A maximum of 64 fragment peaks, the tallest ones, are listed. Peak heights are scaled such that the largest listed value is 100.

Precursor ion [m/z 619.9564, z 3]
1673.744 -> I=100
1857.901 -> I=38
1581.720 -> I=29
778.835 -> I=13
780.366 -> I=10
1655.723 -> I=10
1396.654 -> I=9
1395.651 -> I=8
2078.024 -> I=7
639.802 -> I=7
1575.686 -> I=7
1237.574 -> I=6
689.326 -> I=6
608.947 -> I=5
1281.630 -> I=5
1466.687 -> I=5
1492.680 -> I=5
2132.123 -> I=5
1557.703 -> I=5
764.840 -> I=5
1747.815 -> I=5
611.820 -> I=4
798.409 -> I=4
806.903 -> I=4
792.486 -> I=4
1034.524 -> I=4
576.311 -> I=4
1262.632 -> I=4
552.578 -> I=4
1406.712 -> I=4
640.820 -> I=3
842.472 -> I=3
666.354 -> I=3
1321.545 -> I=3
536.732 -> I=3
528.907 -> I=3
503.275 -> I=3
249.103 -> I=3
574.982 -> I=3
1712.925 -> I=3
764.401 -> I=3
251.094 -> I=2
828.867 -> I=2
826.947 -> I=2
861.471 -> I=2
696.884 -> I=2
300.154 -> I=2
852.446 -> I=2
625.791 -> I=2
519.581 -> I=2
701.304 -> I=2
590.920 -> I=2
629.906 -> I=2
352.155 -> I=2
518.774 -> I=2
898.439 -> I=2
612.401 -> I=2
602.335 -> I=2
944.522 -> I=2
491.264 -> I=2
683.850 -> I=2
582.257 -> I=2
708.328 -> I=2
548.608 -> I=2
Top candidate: AIDYDEDEDGRPKVHV - weak, 50%
Neutral mass: 1856.847 Da
Ions assigned: {"y7": 792.49, "y9²⁺": 518.77, "y11²⁺": 640.82, "y12": 1395.65, "y14": 1673.74, "b3": 300.15, "y11-H2O": 1262.63, "y12-H2O²⁺": 689.33, "y14-H2O": 1655.72, "y14-NH3²⁺": 828.87, "y12 13C": 1396.65}

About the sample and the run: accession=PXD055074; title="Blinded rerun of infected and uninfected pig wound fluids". The origin of the sample is Sus scrofa domesticus. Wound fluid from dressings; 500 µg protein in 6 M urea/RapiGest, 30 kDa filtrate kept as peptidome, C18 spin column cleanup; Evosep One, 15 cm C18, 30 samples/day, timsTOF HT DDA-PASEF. Experimental condition: material: wound fluid from dressing; time: 24 hours post infection (day 1); extract: endogenous peptides (30 kDa filtrate). Proteolysis was carried out with trypsin. The mass spectrometer was timsTOF HT.